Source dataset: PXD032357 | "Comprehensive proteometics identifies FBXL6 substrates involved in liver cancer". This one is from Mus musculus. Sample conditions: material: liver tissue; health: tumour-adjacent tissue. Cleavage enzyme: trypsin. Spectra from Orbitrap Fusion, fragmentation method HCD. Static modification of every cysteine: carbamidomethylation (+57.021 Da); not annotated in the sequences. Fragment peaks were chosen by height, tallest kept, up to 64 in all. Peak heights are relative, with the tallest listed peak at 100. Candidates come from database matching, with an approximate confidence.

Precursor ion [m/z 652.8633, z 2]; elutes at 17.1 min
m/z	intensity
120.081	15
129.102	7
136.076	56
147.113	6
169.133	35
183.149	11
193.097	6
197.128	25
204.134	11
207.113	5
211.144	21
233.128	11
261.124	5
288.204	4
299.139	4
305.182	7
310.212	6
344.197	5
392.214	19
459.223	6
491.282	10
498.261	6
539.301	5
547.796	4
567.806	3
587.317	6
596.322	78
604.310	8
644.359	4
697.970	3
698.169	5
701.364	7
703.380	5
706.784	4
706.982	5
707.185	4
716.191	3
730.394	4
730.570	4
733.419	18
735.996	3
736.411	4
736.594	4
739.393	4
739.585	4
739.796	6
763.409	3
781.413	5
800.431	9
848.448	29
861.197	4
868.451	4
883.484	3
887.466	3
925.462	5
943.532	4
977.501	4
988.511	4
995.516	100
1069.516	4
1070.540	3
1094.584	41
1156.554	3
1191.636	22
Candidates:
1. IPVFDK(gg)VSTGK, probability 99%
Calculated monoisotopic mass: 1303.7136 Da | Mass error: -1.2 ppm | Intensity explained: 71% | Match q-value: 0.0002 | Observed mass: 1303.712 Da | Order not fixed by the main ion series: none
Annotation: 147.113 y1, 204.134 y2, 305.182 y3, 392.214 y4, 491.282 y5, 733.419 y6, 848.448 y7, 995.516 y8, 498.261 y8++, 1094.584 y9, 547.796 y9++, 1191.636 y10, 596.322 y10++, 211.144 b2, 310.212 b3, 129.102 y1-H2O, 977.501 y8-H2O, 587.317 y10-H2O++, 183.149 a2, 169.133 int PV-CO, 197.128 int PV, 344.197 int PVF, 459.223 int PVFD, 604.310 int VFDK(gg), 701.364 int PVFDK(gg), 800.431 int PVFDK(gg)V, 120.081 F immonium